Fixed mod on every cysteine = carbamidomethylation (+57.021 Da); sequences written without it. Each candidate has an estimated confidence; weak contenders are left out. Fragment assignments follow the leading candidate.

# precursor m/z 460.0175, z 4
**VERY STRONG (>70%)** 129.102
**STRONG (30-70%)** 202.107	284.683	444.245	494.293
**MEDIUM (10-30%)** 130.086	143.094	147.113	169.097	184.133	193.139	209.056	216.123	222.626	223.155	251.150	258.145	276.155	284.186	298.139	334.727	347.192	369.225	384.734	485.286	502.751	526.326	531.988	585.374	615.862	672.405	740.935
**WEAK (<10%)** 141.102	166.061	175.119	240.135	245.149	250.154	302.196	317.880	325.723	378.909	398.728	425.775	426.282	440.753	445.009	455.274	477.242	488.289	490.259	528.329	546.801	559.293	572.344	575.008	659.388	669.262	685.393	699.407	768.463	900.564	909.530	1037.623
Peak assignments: 147.113 = y1 +K, 276.155 = y2 +E, 347.192 = y3 +A, 444.245 = y4 +P, 222.626 = y4 2+, 572.344 = y5 +K, 615.862 = y10 2+, 672.405 = y11 2+ +I, 740.935 = y12 2+ +H, 494.293 = y12 3+, 531.988 = y13 3+ +I, 129.102 = y1-H2O, 130.086 = y1-NH3, 258.145 = y2-H2O, 298.139 = int. PAE
Likeliest peptide: NGAIHIFREIIKPAEK via the M+1 peak, leaning or N[Deamidated]GAIHIFREIIKPAEK, doubtful
Either deamidation, or the instrument picked a heavier isotope.
From protein: Periostin (POSTN, Q15063); Residues: 482-497; Organism: Homo sapiens; Observed mass: 1836.041 Da (M+1 peak)

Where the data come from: The sample originates from Homo sapiens. The sample: strain: primary adipose-derived stem cells; medium: StemPro E8 serum- and albumin-free medium; time: 24 h preconditioning; method: nanoUPLC C18 reversed phase, Q Exactive Plus, positive mode, label-free. Protease for the digest: trypsin. The experiment used HCD for fragmentation.